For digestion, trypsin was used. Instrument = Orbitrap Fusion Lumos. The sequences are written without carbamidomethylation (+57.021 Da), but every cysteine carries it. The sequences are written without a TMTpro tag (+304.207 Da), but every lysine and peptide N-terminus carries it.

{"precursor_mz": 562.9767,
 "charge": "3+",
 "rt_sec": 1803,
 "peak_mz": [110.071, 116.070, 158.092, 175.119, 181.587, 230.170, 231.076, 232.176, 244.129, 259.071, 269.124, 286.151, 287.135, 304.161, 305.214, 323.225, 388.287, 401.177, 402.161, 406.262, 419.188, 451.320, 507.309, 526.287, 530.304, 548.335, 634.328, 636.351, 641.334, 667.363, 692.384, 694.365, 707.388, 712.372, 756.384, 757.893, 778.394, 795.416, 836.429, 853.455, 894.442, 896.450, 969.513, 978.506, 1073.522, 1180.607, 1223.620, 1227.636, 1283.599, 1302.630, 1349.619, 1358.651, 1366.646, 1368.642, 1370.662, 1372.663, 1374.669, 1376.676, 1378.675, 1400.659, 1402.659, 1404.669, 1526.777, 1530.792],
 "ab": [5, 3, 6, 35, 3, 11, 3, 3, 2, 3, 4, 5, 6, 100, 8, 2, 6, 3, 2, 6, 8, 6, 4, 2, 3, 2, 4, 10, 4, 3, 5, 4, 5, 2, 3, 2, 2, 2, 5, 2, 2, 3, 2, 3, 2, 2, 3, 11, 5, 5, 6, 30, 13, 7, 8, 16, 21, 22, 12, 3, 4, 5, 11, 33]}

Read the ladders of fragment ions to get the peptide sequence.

For precursor m/z 562.9767 and charge 3+: neutral mass 1685.908 Da.

y ions in order from the C-terminus, measured from water plus a proton (19.018):
y1 175.119: +156.101 = R
y2 304.161: +129.042 = E
y3 419.188: +115.027 = perhaps D
y? 1180.607: +761.419 = a gap that this step does not resolve
Delta (MH+ - last y): 506.31 = perhaps T + T, after taking off the terminal +304.21

b series, read from the N-terminus, starting from a proton (1.007):
b1 406.262: +405.255 = T with the terminal +304.21
b2 507.309: +101.047 = T
b3 636.351: +129.042 = E
b4 707.388: +71.037 = A
b5 836.429: +129.041 = E

Across the two ladders, b 836.429 to the complement of y 419.188: 432.31 = K(+304.21)

These steps get as far as TTEAEK<gap 115.027>ER, leaving the gaps open.

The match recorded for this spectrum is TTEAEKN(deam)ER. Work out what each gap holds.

115.027 = N(deam) (calculated 115.027)
Total: 1685.908 Da calculated, 1685.908 Da from the precursor.

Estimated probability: 0.99
Ion assignments: y1-NH3 (158.092); y1 (175.119); y2-H2O (286.151); y2-NH3 (287.135); y2 (304.161); tag ion (305.214); y3-H2O (401.177); y3-NH3 (402.161); b1 (406.262); y3 (419.188); b2 (507.309); y6^2 (526.287); b3 (636.351); y8^2 (641.334); b7^2 (692.384); b4 (707.388); b5 (836.429); y7 (1180.607)